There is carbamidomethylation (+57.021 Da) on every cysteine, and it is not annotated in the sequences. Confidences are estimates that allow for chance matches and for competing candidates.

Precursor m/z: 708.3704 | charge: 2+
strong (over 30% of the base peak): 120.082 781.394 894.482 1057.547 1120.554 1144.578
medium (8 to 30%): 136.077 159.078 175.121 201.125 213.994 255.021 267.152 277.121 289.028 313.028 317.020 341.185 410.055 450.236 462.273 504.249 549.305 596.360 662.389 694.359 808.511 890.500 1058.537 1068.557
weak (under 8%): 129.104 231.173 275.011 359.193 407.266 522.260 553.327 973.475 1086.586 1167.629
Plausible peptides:
- TGLSYLSTMSSLR, high
Chemical formula: C60H102N16O21S | Calculated monoisotopic mass: 1414.7126 Da | Protein: F-box/LRR-repeat protein 16 (FBXL16, Q8N461) | Organism: Homo sapiens | Order not fixed by the main ion series: T1-G2, T8-M9, S10-L12
Peak annotations: 136.077 is imm. Y | 159.078 is b2+ | 175.121 is y1+ | 201.125 is int LS | 341.185 is b4-H2O+ | 359.193 is b4+ | 462.273 is y4+ | 504.249 is b5-H2O+ | 522.260 is b5+ | 694.359 is y6+ | 781.394 is y7+ | 894.482 is y8+ | 1057.547 is y9+ | 1144.578 is y10+

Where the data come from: The analysed material came from Homo sapiens. Fragmentation: HCD.